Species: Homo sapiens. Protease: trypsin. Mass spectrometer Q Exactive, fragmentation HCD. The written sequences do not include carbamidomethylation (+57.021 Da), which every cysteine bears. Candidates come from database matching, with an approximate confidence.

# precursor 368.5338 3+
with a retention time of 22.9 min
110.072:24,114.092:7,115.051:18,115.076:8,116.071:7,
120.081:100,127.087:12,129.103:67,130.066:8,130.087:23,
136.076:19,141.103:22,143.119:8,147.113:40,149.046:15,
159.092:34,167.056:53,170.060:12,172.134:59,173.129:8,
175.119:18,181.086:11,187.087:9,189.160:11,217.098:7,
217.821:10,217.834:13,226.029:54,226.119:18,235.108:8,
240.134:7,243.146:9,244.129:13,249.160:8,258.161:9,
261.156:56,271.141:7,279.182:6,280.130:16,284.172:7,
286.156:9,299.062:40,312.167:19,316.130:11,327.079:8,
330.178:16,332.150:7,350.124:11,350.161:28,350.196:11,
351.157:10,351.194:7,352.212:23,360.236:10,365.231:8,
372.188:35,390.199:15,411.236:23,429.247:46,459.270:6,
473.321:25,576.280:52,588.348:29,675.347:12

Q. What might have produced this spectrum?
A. K[+114.0429]SVVWENK
Conf.: very high
Other candidates: n/a

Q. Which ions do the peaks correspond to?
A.
ion	m/z
y1-H2O	129.103
y1-NH3	130.087
y1	147.113
immonium W	159.092
y3-NH3²⁺	187.087
y2-H2O	243.146
y2-NH3	244.129
y2	261.156
y4-NH3²⁺	280.130
b2-H2O	312.167
b2	330.178
y3-H2O	372.188
y3	390.199
b3-H2O	411.236
b3	429.247
y4	576.280
y5	675.347

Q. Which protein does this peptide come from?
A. Cleavage and polyadenylation specificity factor subunit 1 (CPSF1, Q10570), residues 1326 to 1333.

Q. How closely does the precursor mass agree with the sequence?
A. The mass error is +2.2 ppm, as the calculated m/z is 368.5330.

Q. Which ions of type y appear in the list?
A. y1, y2, y3, y4 and y5.